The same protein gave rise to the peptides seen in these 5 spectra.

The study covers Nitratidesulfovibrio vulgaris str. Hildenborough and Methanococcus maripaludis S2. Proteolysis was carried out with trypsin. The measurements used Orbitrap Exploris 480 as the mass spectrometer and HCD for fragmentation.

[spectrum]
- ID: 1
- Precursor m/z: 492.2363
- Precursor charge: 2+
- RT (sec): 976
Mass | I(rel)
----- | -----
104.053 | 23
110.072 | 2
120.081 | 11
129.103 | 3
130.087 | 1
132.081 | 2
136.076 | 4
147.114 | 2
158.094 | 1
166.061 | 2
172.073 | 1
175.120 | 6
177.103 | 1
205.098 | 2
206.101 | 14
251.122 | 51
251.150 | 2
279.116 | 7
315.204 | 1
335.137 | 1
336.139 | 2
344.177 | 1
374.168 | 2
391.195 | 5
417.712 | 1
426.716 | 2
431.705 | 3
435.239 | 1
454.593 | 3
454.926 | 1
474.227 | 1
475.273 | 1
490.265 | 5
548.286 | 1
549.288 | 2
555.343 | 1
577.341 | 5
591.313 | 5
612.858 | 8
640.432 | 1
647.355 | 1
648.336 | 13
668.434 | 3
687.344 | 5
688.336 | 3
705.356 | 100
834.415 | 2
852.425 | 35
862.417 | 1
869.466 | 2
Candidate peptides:
1) MFGGTVSER, 99%
Fragment matches:
Imm-M 104.053
Imm-F 120.081
y1-NH3 158.094
y1 175.120
internal-FG-CO 177.103
internal-FG 205.098
a2 251.122
b2 279.116
b3 336.139
y7-H2O^2 344.177
y3-NH3 374.168
y3 391.195
y8-H2O^2 417.712
y8^2 426.716
y4 490.265
y5 591.313
y6 648.336
y7-H2O 687.344
y7 705.356
y8-H2O 834.415
y8 852.425

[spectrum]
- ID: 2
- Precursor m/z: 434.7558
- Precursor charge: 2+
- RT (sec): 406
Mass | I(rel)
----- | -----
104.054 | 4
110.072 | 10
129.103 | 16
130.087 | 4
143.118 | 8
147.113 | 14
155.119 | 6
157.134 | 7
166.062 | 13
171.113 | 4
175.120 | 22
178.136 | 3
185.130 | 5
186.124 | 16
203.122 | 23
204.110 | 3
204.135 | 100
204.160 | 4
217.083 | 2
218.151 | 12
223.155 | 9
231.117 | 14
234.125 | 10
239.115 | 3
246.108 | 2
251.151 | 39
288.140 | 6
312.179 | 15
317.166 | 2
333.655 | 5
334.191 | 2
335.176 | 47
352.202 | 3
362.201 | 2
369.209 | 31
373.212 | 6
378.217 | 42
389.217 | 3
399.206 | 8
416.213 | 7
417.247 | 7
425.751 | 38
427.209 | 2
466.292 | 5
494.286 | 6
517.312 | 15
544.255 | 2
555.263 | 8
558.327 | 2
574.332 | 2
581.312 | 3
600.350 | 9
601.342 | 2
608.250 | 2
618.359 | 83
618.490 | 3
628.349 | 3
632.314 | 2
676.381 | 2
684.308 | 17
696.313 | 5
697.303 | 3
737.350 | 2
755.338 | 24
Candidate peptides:
1) LHTKVDR, 98%
Fragment matches:
Imm-H 110.072
y1 175.120
a2 223.155
internal-HT 239.115
b2 251.151
b3-H2O 334.191
b3 352.202
y6-H2O^2 369.209
y6^2 378.217
y3 389.217
prec-H2O^2 425.751
y4 517.312
y5-H2O 600.350
y5-NH3 601.342
y5 618.359
b6-H2O 676.381

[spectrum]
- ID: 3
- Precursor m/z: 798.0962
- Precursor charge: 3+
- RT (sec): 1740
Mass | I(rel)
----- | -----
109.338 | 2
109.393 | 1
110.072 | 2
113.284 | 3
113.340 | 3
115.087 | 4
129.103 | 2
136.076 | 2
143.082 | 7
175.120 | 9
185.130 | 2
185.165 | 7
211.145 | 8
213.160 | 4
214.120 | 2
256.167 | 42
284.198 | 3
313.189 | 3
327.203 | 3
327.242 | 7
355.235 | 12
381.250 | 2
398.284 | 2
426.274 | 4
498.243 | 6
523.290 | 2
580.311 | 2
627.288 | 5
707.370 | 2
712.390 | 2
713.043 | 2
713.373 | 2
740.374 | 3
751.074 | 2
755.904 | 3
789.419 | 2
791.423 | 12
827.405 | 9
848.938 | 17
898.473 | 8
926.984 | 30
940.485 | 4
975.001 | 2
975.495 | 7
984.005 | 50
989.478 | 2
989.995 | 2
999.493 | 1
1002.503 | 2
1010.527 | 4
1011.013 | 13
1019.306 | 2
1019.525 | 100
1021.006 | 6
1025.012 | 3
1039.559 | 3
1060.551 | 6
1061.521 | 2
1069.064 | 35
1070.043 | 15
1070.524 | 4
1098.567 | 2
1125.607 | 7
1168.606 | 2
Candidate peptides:
1) AALVANGVDASRVEVLSLEAHDR, 99%
Fragment matches:
Imm-H 110.072
a2 115.087
b2 143.082
y1 175.120
internal-AL 185.130
internal-LV-CO 185.165
internal-LV 213.160
b3 256.167
internal-ALV 284.198
a4 327.242
b4 355.235
b5 426.274
y4 498.243
b6-NH3 523.290
b7-NH3 580.311
y5 627.288
y12^2 712.390
y20^3 713.043
y20^3 isotope 713.373
y6 740.374
y13^2 755.904
y14^2 791.423
y7 827.405
y15^2 848.938
y16^2 898.473
y17^2 926.984
y8 940.485
y18-H2O^2 975.001
y18-NH3^2 975.495
y18^2 984.005
y19-H2O^2 1010.527
y19-NH3^2 1011.013
y19^2 1019.525
y9 1039.559
y20-NH3^2 1060.551
y20^2 1069.064
b12 1125.607
y10 1168.606

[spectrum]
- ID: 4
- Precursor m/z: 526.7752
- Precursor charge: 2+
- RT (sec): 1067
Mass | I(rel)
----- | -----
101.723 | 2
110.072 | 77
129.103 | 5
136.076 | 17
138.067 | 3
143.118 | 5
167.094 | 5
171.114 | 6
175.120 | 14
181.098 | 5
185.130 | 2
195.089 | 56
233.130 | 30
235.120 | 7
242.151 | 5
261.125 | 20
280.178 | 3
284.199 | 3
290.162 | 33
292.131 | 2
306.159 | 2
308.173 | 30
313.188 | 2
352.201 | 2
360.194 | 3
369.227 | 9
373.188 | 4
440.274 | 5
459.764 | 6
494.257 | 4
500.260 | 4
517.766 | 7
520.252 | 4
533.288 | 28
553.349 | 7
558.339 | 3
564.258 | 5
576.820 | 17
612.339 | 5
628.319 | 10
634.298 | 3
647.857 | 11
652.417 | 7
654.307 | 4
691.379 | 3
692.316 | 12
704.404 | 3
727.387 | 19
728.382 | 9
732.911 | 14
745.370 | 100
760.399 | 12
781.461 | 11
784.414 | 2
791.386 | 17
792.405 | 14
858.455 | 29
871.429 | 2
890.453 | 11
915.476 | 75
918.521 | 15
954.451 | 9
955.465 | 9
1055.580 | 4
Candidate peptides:
1) HGLPDNLMR, 99%
Fragment matches:
Imm-H 110.072
a2 167.094
y1 175.120
b2 195.089
a3 280.178
b3-H2O 290.162
y2 306.159
b3 308.173
y6^2 373.188
prec-H2O^2 517.766
b5 520.252
y4 533.288
b6 634.298
y6 745.370
y7 858.455
y8 915.476
Looks chimeric with: LGLAAPHHEVLAPPR/3 at m/z 526.64, with b2 171.114, b3 284.199, y3 369.227, y5 553.349, y6 652.417, y7 781.461, y8 918.521, y9 1055.580

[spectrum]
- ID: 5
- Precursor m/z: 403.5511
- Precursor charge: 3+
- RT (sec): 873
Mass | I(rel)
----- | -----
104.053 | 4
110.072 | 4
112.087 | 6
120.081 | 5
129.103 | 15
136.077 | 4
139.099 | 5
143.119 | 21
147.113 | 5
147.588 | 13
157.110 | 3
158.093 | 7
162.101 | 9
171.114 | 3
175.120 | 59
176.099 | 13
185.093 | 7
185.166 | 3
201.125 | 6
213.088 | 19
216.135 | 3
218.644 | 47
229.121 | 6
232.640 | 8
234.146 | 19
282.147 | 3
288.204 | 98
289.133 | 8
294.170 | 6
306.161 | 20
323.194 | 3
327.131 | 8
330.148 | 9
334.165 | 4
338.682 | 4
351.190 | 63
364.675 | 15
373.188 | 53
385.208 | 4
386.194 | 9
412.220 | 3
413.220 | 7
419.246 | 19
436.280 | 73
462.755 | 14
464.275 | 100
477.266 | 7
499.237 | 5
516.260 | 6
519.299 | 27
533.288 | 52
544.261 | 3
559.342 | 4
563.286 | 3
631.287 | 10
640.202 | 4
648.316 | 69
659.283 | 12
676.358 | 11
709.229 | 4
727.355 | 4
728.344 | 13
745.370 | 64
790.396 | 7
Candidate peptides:
1) RHGLPDNLMR, 99%
Fragment matches:
Imm-M 104.053
Imm-H 110.072
Imm-R-NH3 112.087
internal-GL-CO 143.119
b2^2 147.588
y1-H2O 157.110
y1-NH3 158.093
internal-GL 171.114
y1 175.120
b3^2 176.099
internal-PD-CO 185.093
internal-PD 213.088
b4^2 232.640
y2-NH3 289.133
b2 294.170
y2 306.161
a3 323.194
internal-PDN 327.131
b3-NH3 334.165
b6^2 338.682
b3 351.190
y6-NH3^2 364.675
y6^2 373.188
y3 419.246
a4 436.280
b4 464.275
y4-NH3 516.260
y4 533.288
y5-NH3 631.287
y5 648.316
b6 676.358
y6-H2O 727.355
y6-NH3 728.344
y6 745.370
b7 790.396

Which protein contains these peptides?
UspA domain-containing protein (DVU_0742, Q72E37, Nitratidesulfovibrio vulgaris).

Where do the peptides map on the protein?
AALVANGVDASRVEVLSLEAHDR (202-224), RHGLPDNLMR (245-254), HGLPDNLMR (246-254), MFGGTVSER (256-264), LHTKVDR (265-271).

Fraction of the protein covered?
Coverage: 49 of 278 residues, 18%.